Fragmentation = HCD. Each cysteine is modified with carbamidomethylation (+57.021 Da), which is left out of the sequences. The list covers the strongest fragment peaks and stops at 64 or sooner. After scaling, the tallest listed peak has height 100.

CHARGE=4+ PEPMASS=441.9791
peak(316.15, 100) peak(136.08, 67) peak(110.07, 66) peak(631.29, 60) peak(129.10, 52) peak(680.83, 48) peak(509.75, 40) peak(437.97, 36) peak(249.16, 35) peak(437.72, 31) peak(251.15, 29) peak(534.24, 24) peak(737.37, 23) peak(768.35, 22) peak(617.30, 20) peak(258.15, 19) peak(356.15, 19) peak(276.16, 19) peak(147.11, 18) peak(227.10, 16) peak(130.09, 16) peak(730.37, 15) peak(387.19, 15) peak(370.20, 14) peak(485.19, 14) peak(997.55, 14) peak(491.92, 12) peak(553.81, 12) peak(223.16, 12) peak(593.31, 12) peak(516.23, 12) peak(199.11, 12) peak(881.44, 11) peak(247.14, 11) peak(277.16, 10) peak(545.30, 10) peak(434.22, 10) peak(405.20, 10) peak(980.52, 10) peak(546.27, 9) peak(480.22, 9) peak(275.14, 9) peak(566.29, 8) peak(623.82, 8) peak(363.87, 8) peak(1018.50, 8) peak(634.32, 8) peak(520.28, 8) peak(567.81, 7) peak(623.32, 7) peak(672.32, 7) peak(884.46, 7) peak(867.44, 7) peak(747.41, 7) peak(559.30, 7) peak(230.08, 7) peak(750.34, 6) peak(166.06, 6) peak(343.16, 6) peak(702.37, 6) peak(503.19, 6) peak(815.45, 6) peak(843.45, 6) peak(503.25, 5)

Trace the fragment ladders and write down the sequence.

Precursor m/z 441.9791, charge 4+, neutral mass 1763.887 Da.

y series, C-terminal end first, starting from the mass of water plus a proton (19.018):
y1 147.11: +128.09 = K
y2 276.16: +129.05 = E
y3 405.20: +129.04 = E
y4 534.24: +129.04 = E
y5 631.29: +97.05 = P
y6 768.35: +137.06 = H
y7 881.44: +113.09 = L/I
y8 1018.50: +137.06 = H
Taking the last y ion from MH+ leaves 746.39 = a stretch that the mass alone does not identify

b ladder, starting at 1.007 for a proton, read from the N-terminus:
b ion 520.28: +519.27 = a stretch that the mass alone does not identify
b ion 634.32: +114.04 = N
b ion 747.41: +113.09 = L/I
b ion 884.46: +137.05 = H
b ion 997.55: +113.09 = L/I

These singly charged ions give only part of the sequence: {519.27}NLHLHPEEEK. Each L may be isoleucine.

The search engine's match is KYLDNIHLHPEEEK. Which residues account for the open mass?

519.27: KYLD, 519.269 by calculation
Whole peptide: calculated 1763.884 Da, measured 1763.887.

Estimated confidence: 0.99
Peak identities:
110.07,immonium H
129.10,y(1)-18
130.09,y(1)-17
136.08,immonium Y
147.11,y(1)
199.11,int PE-28
223.16,int IH-28
227.10,int PE
230.08,int DN
249.16,int YL-28
251.15,int IH
258.15,y(2)-18
275.14,b(2)-17
276.16,y(2)
277.16,int YL
316.15,y(5)(2+)
343.16,int LDN
356.15,int PEE
387.19,y(3)-18
405.20,y(3)
434.22,b(7)-17(2+)
437.72,precursor-17(4+)
437.97,precursor-17(4+)+i
480.22,int DNIH
485.19,int PEEE
491.92,y(12)(3+)
503.25,b(4)-17
509.75,y(8)(2+)
516.23,y(4)-18
520.28,b(4)
534.24,y(4)
546.27,y(13)(3+)
559.30,b(9)-17(2+)
566.29,y(9)(2+)
567.81,b(9)(2+)
617.30,b(5)-17
623.32,y(10)(2+)
623.82,y(10)(2+)+i
631.29,y(5)
634.32,b(5)
672.32,y(11)-17(2+)
680.83,y(11)(2+)
730.37,b(6)-17
737.37,y(12)(2+)
747.41,b(6)
750.34,y(6)-18
768.35,y(6)
867.44,b(7)-17
881.44,y(7)
884.46,b(7)
980.52,b(8)-17
997.55,b(8)
1018.50,y(8)